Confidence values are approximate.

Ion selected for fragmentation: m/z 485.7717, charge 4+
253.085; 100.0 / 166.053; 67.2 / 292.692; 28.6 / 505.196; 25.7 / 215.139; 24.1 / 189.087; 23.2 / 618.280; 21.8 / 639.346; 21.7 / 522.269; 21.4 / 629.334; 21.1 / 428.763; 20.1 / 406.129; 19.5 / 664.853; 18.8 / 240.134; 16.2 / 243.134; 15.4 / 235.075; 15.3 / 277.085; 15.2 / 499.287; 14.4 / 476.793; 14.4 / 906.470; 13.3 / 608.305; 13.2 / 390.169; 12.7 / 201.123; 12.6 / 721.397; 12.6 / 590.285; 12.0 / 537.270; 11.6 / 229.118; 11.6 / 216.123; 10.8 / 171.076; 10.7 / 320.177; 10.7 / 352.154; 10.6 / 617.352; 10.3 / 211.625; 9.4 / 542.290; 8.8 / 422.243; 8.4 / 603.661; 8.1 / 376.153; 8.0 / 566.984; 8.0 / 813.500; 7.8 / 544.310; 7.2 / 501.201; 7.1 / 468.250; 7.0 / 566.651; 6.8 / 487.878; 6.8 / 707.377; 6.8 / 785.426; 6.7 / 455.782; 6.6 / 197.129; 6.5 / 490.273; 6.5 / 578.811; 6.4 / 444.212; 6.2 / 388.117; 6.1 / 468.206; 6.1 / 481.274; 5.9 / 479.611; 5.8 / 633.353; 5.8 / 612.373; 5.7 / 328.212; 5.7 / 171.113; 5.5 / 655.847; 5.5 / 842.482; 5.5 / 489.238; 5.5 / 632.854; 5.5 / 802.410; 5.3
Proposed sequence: LEKQIATLHAQVADM(ox)KK
Certainty: very strong, 99%
Modifications: oxidation on M15
Matched intensity: 30%
Backbone bonds with an ion: 12 of 16
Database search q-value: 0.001
Protein: Myosin-9 (MYH9, P35579)
Protein positions: 1355-1371
Residues the ladder does not order: L1-E2, A10-Q11, M15-K17
Fragment annotation:
m/z 422.243: y3
m/z 211.625: y3(2+)
m/z 537.270: y4
m/z 608.305: y5
m/z 707.377: y6
m/z 906.470: y8
m/z 522.269: y9(2+)
m/z 578.811: y10(2+)
m/z 629.334: y11(2+)
m/z 664.853: y12(2+)
m/z 721.397: y13(2+)
m/z 785.426: y14(2+)
m/z 566.651: y15(3+)
m/z 243.134: b2
m/z 499.287: b4
m/z 612.373: b5
m/z 617.352: b11(2+)
m/z 544.310: y5-CH4SO
m/z 490.273: y9-CH4SO(2+)
m/z 632.854: y12-CH4SO(2+)
m/z 655.847: y12-H2O(2+)
m/z 215.139: a2
m/z 566.984: y15(3+)+i
m/z 633.353: y12-CH4SO(2+)+i

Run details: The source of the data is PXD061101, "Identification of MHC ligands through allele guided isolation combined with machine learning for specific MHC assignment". Sample source (organism): Homo sapiens. Sample details: strain: LP-1; material: cell line MHC class I immunopeptides; extract: 35% acetonitrile C18 elution. Proteolytic digestion was not part of the sample preparation. Setup: Q Exactive, HCD.